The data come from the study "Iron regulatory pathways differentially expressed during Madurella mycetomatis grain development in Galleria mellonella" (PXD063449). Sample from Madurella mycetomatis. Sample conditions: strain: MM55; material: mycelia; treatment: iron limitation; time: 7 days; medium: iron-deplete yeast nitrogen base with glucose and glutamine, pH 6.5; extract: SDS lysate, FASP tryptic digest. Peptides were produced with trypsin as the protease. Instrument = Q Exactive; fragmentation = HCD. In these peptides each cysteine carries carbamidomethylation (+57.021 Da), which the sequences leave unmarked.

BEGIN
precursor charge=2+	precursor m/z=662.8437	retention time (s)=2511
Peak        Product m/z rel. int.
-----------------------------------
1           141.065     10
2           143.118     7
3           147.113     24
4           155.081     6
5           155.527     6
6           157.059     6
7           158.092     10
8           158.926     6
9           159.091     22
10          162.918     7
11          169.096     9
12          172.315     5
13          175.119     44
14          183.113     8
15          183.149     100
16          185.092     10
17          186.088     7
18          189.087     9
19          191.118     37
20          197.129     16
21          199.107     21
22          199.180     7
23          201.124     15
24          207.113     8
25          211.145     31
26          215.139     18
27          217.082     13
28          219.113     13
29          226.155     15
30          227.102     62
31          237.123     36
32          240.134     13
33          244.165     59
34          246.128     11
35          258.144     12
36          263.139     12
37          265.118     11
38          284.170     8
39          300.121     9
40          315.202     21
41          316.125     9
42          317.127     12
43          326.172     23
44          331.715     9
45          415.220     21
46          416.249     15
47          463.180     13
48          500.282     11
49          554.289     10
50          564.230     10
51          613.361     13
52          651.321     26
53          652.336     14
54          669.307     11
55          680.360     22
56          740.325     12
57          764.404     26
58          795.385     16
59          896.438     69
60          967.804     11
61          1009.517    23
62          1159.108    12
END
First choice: AFPITDTYTAPK (confidence 0.99)
Chemical formula: C62H93N13O19; Monoisotopic mass: 1323.6711 Da; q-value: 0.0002; Protein match: Cytochrome P450 61 (MMYC01_200966, A0A175WED0); Protein positions: 416-427; Measured neutral mass: 1323.673 Da
Ions assigned:
147.113: y1
191.118: a2
219.113: b2
226.155: y2-18
244.165: y2
315.202: y3
416.249: y4
680.360: y6
795.385: y7
896.438: y8
1009.517: y9